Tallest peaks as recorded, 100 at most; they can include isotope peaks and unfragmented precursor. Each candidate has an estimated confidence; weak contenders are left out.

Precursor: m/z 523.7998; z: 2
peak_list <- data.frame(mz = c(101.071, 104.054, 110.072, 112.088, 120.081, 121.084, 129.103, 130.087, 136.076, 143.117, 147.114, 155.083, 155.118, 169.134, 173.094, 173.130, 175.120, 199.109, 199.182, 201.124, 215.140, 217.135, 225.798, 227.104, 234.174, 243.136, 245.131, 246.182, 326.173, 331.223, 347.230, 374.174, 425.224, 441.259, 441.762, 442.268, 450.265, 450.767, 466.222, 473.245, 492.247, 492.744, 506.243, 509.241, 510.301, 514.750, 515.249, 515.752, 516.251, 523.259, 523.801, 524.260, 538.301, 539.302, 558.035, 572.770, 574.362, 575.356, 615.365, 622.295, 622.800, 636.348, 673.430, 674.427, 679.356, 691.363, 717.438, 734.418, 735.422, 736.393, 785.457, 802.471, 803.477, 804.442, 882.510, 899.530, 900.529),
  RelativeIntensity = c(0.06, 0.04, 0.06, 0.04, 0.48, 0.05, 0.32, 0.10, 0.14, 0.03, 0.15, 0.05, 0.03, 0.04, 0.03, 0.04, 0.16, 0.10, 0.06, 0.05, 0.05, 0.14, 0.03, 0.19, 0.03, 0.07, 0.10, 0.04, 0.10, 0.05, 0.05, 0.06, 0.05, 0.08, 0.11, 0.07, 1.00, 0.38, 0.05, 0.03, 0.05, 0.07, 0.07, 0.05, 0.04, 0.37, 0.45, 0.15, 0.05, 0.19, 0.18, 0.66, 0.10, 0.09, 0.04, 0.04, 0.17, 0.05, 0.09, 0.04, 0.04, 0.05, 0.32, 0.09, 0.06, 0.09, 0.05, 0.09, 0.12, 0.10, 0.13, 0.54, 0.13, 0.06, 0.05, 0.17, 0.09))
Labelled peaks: 147.11 is y1 +K | 246.18 is y2 +V | 347.23 is y3 +T | 574.36 is y5 +VQ | 673.43 is y6 +V | 802.47 is y7 +E | 899.53 is y8 +P | 450.27 is y8(2+) | 245.13 is b2 +FP | 374.17 is b3 +E | 473.25 is b4 +V | 129.10 is y1-18 | 130.09 is y1-17 | 785.46 is y7-17 | 882.51 is y8-17 | 441.26 is y8-18(2+) | 441.76 is y8-17(2+) | 217.14 is a2 | 523.80 is parent(2+) | 173.13 is TV-28 internal | 199.11 is PE-28 internal | 201.12 is TV internal | 227.10 is PE internal | 326.17 is PEV internal | 101.07 is Q immonium | 120.08 is F immonium | 121.08 is F immonium+i | 442.27 is y8-17(2+)+i | 450.77 is y8(2+)+i | 803.48 is y7+i | 900.53 is y8+i
Sequence: FPEVVQTVK, 0.99
Modified residues: none; Calculated monoisotopic mass: 1045.5808 Da; From protein: Dissimilatory sulfite reductase beta subunit (SAMN02745219_00873, A0A1M6DA33); Location: 313-321

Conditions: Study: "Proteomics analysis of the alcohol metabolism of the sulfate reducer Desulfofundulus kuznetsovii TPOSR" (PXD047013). The sample was sourced from Desulfofundulus sp. TPOSR. The sample: strain: TPOSR (DSM 110707); genome: GCF_011393055.1; material: cells; treatment: lactate (20 mM) as electron donor; time: mid-exponential phase. Proteins were digested with trypsin. Instrument used: Orbitrap Exploris 480. Fragmentation used: HCD.